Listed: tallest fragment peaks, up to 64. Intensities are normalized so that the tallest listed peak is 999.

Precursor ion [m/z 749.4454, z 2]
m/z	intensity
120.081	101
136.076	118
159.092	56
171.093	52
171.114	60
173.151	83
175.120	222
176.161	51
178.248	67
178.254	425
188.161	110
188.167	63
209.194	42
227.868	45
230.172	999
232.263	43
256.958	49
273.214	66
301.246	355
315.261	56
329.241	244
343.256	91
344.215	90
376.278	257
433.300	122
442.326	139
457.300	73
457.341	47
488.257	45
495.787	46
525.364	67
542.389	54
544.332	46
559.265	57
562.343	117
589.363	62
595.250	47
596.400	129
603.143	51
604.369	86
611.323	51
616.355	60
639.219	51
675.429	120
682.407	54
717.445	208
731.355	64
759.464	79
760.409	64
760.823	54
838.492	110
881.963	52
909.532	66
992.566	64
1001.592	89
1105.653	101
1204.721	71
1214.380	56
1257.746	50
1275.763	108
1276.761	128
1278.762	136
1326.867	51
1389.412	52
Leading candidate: [TMT6plex]-VLM[Oxidation]AYLEGK[TMT6plex] - 99%
Monoisotopic mass: 1496.8678 Da | Explained intensity: 51% | Cleavages seen: 8 of 8 | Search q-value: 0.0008 | Protein: RNA polymerase, sigma-24 subunit, ECF subfamily (Dhaf_0402, B8G1U6) | Measured neutral mass: 1496.876 Da
Ions assigned:
120.081	101	none
136.076	118	imm Y
159.092	56	none
171.093	52	none
171.114	60	none
173.151	83	none
175.120	222	none
176.161	51	none
178.248	67	none
178.254	425	none
188.161	110	none
188.167	63	none
209.194	42	none
227.868	45	none
230.172	999	whole tag
232.263	43	none
256.958	49	none
273.214	66	none
301.246	355	a1
315.261	56	none
329.241	244	b1
343.256	91	none
344.215	90	none
376.278	257	y1
433.300	122	y2
442.326	139	b2
457.300	73	none
457.341	47	none
488.257	45	none
495.787	46	none
525.364	67	b3-CH4SO
542.389	54	none
544.332	46	y3-H2O
559.265	57	none
562.343	117	y3
589.363	62	b3
595.250	47	none
596.400	129	b4-CH4SO
603.143	51	none
604.369	86	none
611.323	51	none
616.355	60	none
639.219	51	none
675.429	120	y4
682.407	54	none
717.445	208	p-CH4SO 2+
731.355	64	none
759.464	79	b5-CH4SO
760.409	64	none
760.823	54	none
838.492	110	y5
881.963	52	none
909.532	66	y6
992.566	64	y7-CH4SO
1001.592	89	b7-CH4SO
1105.653	101	y8-CH4SO
1204.721	71	none
1214.380	56	none
1257.746	50	none
1275.763	108	none
1276.761	128	none
1278.762	136	none
1326.867	51	none
1389.412	52	none

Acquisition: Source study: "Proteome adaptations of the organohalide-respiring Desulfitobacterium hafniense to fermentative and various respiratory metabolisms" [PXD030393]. The sample was obtained from Desulfitobacterium hafniense DCB-2. Conditions of this sample: strain: DCB-2; material: cells; extract: OFF-Gel peptide fraction; fraction: 07. The proteins underwent trypsin digestion. MS instrument: Orbitrap Fusion Lumos | fragmentation: HCD.